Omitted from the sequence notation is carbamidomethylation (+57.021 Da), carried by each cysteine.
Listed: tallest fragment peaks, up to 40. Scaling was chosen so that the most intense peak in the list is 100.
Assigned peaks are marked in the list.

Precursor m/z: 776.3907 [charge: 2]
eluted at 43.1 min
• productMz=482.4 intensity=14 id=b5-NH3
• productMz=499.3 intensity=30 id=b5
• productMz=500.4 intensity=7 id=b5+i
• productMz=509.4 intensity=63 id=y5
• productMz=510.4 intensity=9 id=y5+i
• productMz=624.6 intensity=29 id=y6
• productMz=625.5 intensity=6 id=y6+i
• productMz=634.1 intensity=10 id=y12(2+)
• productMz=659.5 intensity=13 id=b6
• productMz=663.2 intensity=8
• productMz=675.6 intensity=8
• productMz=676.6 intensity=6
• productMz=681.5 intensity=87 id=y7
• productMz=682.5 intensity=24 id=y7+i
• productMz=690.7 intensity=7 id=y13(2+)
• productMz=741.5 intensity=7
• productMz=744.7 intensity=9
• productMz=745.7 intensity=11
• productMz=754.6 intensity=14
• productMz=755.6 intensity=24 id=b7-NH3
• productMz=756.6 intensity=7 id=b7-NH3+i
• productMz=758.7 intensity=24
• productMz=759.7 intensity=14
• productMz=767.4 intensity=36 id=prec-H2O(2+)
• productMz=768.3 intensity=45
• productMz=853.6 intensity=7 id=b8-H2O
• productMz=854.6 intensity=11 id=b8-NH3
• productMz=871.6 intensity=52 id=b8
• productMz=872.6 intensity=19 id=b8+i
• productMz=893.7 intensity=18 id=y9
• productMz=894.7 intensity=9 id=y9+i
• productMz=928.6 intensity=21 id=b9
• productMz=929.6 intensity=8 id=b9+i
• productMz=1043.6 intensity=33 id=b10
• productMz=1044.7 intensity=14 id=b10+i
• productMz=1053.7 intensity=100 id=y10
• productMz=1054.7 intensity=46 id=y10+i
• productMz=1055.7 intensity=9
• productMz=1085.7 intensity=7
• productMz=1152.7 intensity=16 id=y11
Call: GDINVCIVGDPSTAK[Label:13C(6)] - 99%
Formula: C58[13C]6H108N18O24S | Calculated mass: 1550.7706 Da | Matched intensity: 82% | Bonds covered: 8 of 14 | From protein: DNA replication licensing factor MCM6 (MCM6, Q14566) | Position in protein: 388-402 | Species: Homo sapiens | Neutral mass: 1550.767 Da | Residues whose order the peaks leave open: G1-D2, I7-V8, P11-K15

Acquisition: organism=Homo sapiens. Sample conditions: strain: HCT116; material: cells; treatment: anti-FLAG immunoprecipitation (iChIP of p16INK4A locus). The protein sample was treated with trypsin for digestion. Mass spectrometer: LTQ Orbitrap Velos. Fragmentation method: CID. Expect fragment mass errors of up to 0.5 m/z.